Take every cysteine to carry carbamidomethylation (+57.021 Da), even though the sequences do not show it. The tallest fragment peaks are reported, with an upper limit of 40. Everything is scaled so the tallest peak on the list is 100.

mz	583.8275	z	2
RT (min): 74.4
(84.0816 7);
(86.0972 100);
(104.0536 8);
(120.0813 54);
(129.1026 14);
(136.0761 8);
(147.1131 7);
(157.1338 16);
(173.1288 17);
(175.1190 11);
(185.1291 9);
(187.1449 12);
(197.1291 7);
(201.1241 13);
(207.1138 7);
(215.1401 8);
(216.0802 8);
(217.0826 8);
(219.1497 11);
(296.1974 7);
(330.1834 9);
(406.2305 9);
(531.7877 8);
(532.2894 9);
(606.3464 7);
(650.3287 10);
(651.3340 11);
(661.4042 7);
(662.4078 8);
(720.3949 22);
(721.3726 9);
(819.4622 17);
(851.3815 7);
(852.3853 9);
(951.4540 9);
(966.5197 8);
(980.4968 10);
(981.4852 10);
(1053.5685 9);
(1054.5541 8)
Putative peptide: ISFVNSIATSK
How sure: 99%
Precursor error: +5.3 ppm
Explained intensity: 60%
Bonds covered: 7 of 10
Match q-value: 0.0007
From protein: DNA topoisomerase 2-alpha (Top2a, Q01320)
Position in protein: 310-320
Organism: Mus musculus
Peptide ends: one end was not made by the enzyme
Residues whose order the peaks leave open: S6-I7, A8-S10
Explained peaks:
147.1131 y1
406.2305 y4
606.3464 y6
720.3949 y7
819.4622 y8
966.5197 y9
1053.5685 y10
201.1241 b2
129.1026 y1-H2O
330.1834 b3-H2O
173.1288 a2
157.1338 int IA-CO
185.1291 int IA
84.0816 Imm-K-NH3
86.0972 Imm-L/I
120.0813 Imm-F

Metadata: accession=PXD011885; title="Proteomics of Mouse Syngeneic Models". Derived from Mus musculus. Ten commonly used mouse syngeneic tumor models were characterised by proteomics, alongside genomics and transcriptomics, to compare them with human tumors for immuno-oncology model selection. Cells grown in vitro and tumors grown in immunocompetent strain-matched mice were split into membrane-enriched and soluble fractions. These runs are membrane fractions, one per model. Experimental condition: strain: EL4; tumor type: T cell lymphoma; extract: membrane-enriched fraction. The enzyme used for digestion was trypsin. How were the spectra acquired? On Q Exactive, using HCD.